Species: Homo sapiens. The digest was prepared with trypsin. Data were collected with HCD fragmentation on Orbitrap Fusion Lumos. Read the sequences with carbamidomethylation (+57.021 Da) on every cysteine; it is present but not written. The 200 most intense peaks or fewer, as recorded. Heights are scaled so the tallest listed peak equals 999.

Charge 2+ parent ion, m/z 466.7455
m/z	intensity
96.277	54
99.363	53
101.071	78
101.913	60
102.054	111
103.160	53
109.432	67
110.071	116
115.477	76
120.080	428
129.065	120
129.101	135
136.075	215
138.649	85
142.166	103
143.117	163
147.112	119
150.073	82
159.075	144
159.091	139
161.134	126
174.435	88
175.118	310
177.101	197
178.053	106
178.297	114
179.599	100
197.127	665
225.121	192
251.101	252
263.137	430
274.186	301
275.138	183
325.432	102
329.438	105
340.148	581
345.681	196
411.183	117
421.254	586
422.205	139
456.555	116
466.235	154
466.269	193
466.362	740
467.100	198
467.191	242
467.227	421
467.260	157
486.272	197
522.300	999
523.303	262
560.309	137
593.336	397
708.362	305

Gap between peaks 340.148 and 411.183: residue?
Taking the difference yields 71.035, in agreement with alanine (A), residue mass 71.037.

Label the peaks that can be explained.
y1 (175.118); y2 (274.186); y3 (421.254); y4 (522.300); y5 (593.336); y6 (708.362); b2 (225.121); b3 (340.148); b4 (411.183); y6-H2O(2+) (345.681); a2 (197.127); imm. Q (101.071); imm. F (120.080); y4+i (523.303)

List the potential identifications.
[-17.0265]-QIDATFVR
Confidence: confident, 99%

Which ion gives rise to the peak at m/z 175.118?
m/z 175.118 is due to y1, that is, the last residue (R), charge 1+.

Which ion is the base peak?
Peak m/z 522.300 -> y4: the last 4 residues (TFVR), charge 1+.

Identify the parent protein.
Protein phosphatase 1 regulatory subunit 7 (PPP1R7, Q15435), residues 352 to 359.